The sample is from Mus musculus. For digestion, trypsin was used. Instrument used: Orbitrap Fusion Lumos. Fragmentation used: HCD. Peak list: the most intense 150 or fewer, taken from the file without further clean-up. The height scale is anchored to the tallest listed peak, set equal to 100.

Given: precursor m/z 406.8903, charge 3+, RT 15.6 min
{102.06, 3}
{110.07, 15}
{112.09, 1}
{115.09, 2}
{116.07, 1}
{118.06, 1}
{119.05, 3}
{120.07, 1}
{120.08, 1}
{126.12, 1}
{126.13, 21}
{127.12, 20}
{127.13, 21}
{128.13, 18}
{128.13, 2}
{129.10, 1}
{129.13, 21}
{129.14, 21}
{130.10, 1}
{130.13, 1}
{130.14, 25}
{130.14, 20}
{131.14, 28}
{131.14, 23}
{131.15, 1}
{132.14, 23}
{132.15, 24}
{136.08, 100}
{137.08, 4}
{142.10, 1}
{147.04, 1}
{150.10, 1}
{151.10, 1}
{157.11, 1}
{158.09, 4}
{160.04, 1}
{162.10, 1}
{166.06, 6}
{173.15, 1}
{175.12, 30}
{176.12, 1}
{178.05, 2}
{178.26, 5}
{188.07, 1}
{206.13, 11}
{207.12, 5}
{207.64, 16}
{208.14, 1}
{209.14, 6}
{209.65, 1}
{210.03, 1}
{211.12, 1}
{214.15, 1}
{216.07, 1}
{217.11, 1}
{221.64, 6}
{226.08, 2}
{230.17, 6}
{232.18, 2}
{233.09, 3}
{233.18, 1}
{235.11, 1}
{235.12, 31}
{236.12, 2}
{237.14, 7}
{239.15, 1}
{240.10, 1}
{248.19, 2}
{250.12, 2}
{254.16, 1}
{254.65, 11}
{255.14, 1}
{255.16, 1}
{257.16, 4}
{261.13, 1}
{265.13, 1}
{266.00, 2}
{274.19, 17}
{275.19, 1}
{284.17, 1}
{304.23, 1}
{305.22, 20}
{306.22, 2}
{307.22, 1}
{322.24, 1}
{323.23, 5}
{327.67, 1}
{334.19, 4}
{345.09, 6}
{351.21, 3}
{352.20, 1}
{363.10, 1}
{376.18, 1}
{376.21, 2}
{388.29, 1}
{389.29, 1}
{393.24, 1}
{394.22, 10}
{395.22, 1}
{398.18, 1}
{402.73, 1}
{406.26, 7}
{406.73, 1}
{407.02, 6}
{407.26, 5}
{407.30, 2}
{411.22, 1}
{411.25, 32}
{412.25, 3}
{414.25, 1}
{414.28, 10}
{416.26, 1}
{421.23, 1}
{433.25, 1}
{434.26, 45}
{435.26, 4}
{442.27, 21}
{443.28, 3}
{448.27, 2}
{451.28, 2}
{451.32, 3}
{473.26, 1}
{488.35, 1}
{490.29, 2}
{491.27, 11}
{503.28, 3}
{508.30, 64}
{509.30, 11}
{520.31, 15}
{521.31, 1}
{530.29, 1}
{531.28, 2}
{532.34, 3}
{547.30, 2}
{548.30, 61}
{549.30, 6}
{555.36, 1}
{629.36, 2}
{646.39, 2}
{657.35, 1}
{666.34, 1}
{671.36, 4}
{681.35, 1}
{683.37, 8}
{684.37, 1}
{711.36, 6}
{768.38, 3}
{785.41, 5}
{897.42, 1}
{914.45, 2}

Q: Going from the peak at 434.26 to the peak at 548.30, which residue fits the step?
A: Here the gap is 114.04, a match for asparagine (N) with its residue mass of 114.04.

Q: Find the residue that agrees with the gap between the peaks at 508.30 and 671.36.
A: It works out to 163.06, which fits tyrosine (Y) (residue mass 163.06).

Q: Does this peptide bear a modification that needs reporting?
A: Affirmative: a TMTpro tag on the N-terminus.

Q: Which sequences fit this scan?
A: [+304.2071]-ENYPHVR
Posterior probability: 99%

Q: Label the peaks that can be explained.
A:
102.06  imm(E)
110.07  imm(H)
112.09  imm(R-NH3)
126.12  reporter
126.13  reporter
127.12  reporter
127.13  reporter
128.13  reporter
128.13  reporter
129.13  reporter
129.14  reporter
130.13  reporter
130.14  reporter
130.14  reporter
131.14  reporter
131.14  reporter
131.15  reporter
132.14  reporter
132.15  reporter
136.08  imm(Y)
137.08  imm(Y) isotope
157.11  y1-H2O+
158.09  y1-NH3+
175.12  y1+
176.12  y1+ isotope
206.13  y3++
207.12  internal PH-CO
209.14  internal HV-CO
235.12  internal PH
236.12  internal PH isotope
237.14  internal HV
254.65  y4++
255.16  y4++ isotope
257.16  y2-NH3+
274.19  y2+
275.19  y2+ isotope
305.22  tag ion
306.22  tag ion isotope
327.67  y5-NH3++
334.19  internal PHV
393.24  y3-H2O+
394.22  y3-NH3+
395.22  y3-NH3+ isotope
398.18  internal YPH
411.25  y3+
412.25  y3+ isotope
434.26  b1+
435.26  b1+ isotope
490.29  y4-H2O+
491.27  y4-NH3+
508.30  y4+
509.30  y4+ isotope
520.31  a2+
521.31  a2+ isotope
530.29  b2-H2O+
531.28  b2-NH3+
548.30  b2+
549.30  b2+ isotope
671.36  y5+
683.37  a3+
684.37  a3+ isotope
711.36  b3+
768.38  y6-NH3+
785.41  y6+

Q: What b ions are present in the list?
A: b1, b2 and b3.

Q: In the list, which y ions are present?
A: y1, y2, y3, y4, y5 and y6.

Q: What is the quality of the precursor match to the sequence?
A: We calculate m/z 406.8899, so the error is +1.1 ppm.

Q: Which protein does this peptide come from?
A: Perilipin-3 (Plin3, Q9DBG5), residues 51 to 57.